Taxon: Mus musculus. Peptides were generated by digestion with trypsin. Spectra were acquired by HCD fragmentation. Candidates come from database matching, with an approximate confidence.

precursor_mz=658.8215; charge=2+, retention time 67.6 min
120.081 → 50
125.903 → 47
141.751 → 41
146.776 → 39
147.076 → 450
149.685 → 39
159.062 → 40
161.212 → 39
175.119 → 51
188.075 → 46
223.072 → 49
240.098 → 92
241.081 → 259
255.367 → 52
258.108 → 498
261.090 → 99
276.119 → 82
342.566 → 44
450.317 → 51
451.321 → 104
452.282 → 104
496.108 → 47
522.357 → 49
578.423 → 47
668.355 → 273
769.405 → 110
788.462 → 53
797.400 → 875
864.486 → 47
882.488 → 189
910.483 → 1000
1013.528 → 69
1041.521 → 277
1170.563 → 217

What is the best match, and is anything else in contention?
(tmtpro)-FTDELMEQ
Estimated probability: 0.99

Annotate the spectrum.
immonium F (120.081) | y1 (147.076) | y2-H2O (258.108) | int. ME (261.090) | y2 (276.119) | b1 (452.282) | b3 (668.355) | a4 (769.405) | b4 (797.400) | a5 (882.488) | b5 (910.483) | a6 (1013.528) | b6 (1041.521) | b7 (1170.563)

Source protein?
MKIAA0225 protein (Nup205, Q6ZQG1), residues 232 to 239.

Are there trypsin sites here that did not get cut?
No site was missed.

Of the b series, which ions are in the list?
b1, b3, b4, b5, b6 and b7.